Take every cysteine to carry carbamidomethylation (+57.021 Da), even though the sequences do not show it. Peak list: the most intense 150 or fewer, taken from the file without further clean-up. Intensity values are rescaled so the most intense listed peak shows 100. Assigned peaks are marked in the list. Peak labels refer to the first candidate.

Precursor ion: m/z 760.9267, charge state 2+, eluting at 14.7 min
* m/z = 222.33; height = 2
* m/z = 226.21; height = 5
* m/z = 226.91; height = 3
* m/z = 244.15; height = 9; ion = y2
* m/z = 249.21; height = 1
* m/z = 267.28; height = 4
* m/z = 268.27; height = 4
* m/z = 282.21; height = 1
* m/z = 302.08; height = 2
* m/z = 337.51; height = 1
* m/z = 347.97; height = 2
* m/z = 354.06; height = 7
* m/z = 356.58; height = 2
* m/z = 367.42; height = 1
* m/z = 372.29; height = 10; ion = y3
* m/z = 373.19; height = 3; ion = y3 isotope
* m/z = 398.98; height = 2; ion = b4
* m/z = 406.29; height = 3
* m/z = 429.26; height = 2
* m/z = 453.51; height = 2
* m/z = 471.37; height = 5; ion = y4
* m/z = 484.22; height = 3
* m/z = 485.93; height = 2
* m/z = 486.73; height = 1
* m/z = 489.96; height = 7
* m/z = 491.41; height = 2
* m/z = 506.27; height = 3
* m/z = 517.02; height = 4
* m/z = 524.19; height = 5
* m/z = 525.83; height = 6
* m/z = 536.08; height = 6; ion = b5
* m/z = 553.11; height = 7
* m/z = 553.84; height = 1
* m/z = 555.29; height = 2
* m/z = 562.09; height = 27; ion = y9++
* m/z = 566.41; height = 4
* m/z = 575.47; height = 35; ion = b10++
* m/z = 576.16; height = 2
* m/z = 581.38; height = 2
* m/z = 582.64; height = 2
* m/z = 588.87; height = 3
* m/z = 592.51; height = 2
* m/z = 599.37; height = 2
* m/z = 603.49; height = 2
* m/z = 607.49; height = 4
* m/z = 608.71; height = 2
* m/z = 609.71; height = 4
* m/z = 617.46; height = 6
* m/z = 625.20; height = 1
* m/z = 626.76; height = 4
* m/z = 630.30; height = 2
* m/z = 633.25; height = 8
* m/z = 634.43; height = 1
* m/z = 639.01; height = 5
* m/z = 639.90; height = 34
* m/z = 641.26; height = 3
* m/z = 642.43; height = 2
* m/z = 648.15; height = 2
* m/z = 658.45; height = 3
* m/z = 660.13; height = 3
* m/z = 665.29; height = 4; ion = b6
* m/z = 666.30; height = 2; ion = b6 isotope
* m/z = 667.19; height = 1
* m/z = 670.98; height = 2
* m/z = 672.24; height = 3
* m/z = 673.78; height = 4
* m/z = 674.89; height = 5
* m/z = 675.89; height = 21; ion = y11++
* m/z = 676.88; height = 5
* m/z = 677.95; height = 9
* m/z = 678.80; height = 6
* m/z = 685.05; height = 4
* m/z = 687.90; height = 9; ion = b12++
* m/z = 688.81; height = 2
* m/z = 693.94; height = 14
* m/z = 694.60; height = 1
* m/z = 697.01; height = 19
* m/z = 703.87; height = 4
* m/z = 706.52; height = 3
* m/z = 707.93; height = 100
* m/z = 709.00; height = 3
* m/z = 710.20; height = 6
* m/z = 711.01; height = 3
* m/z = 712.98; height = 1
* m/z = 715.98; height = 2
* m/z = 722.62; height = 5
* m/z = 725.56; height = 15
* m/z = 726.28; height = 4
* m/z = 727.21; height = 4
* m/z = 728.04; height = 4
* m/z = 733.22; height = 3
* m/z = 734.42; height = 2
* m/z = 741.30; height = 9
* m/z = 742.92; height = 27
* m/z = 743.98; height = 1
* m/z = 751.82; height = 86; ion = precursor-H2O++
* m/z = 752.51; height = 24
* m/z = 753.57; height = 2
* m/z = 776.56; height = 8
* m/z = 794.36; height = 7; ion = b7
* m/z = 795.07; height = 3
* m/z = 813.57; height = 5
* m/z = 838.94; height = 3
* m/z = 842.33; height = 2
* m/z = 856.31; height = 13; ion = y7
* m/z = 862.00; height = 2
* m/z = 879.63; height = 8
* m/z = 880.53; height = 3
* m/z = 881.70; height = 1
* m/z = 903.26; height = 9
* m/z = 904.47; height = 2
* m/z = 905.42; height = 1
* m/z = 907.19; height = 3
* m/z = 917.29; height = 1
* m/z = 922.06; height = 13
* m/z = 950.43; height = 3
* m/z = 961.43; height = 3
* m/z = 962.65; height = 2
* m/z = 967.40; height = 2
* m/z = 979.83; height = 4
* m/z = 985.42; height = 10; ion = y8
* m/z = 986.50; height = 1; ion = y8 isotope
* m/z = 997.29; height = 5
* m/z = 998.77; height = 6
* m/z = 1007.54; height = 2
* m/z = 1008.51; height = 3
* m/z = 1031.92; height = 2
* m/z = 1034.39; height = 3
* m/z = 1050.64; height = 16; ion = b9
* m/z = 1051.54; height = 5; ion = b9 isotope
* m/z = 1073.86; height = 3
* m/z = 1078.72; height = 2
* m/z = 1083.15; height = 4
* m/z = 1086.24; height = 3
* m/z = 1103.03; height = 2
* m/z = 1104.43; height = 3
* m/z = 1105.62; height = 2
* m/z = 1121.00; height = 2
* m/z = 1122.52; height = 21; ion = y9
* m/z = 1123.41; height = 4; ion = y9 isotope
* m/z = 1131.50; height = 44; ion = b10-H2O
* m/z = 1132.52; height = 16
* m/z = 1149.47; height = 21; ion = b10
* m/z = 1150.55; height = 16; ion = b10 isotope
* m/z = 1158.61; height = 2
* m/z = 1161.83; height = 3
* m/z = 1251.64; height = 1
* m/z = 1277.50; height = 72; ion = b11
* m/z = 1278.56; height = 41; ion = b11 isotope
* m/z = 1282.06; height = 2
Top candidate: GIVEHEEQKVKPK
Probability: 99%
Competing matches: n/a
Modified residues: none
Bonds covered: 9 of 12
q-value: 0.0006
From protein: Splicing factor C9orf78 (C9orf78, Q9NZ63)

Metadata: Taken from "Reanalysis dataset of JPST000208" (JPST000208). The origin of the sample is Homo sapiens. SILAC-labelled cell lysates (SW480 light, SW620 heavy) mixed, digested, separated by strong cation exchange fractionation followed by reversed-phase nanoLC-MS/MS with CID on an LTQ Orbitrap Velos. The sample: material: cultured cells; health: colorectal cancer; mixed cell lines: SW480 (non-metastatic) and SW620 (metastatic). Digestion protease: trypsin. The data come from LTQ Orbitrap Velos. Expect fragment mass errors of up to 0.5 m/z.